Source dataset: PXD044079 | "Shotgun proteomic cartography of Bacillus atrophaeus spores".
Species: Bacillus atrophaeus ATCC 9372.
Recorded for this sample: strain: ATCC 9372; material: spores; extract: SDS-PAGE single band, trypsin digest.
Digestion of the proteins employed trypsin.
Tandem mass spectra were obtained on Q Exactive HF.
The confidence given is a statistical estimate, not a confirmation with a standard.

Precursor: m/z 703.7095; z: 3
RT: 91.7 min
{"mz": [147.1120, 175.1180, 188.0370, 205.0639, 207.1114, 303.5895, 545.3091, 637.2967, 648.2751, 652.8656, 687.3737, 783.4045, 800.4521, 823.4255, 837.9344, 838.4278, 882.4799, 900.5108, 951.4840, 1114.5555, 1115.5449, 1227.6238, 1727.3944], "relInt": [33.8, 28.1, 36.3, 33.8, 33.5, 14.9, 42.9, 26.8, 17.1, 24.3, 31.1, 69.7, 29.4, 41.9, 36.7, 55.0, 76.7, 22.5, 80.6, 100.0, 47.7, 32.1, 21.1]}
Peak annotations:
- 147.1120: y1
- 783.4045: y7
- 882.4799: y8
- 823.4255: b7
- 951.4840: b8
- 1114.5555: b9
- 1227.6238: b10
- 207.1114: b2-18
Candidate: (pyro)-QIVDRLDQYIVGQHDAKK [90%]
Elemental formula: C93H149N27O29
Calculated mass: 2108.1015 Da
Mass error: +2.5 ppm
Explained intensity: 50%
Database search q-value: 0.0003
Source protein: ATP-dependent protease ATPase subunit HslU (hslU, A0ABM5LW89)
Position in protein: 10-27
Neutral mass: 2108.107 Da
Order not fixed by the main ion series: Q1-D7, G12-K17